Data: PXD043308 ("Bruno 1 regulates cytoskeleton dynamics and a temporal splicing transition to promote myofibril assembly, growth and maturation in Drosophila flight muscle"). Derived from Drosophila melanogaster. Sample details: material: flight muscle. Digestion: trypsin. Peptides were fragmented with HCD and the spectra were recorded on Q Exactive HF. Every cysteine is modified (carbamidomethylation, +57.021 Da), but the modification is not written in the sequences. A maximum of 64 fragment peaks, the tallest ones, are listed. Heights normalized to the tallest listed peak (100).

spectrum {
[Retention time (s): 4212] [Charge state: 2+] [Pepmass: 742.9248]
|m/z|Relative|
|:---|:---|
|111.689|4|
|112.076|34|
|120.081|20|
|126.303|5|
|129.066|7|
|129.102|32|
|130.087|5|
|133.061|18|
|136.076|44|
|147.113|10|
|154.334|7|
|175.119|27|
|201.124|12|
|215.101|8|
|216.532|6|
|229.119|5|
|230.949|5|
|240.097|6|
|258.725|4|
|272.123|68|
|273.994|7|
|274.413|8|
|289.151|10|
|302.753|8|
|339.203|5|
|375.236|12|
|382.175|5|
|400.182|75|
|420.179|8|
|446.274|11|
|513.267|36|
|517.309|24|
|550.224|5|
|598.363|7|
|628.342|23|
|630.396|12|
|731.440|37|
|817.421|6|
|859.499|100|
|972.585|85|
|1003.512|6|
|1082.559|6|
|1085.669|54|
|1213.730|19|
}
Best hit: DK[Formyl]QLIQTLAASIR (prob. 65%); or [Formyl]-DKQLIQTLAASIR (prob. 25%)
The doubt is over which residue is modified.
Source protein: Flightin (fln, P35554) | Organism: Drosophila melanogaster
Fragment assignments (best match):
y1 175.12
int SI 201.12
b2 272.12
y3 375.24
b3-H2O 382.18
b3 400.18
y4 446.27
b4 513.27
y5 517.31
y11-H2O^2 598.36
y6 630.40
y7 731.44
y8 859.50
y9 972.59
y10 1085.67
y11 1213.73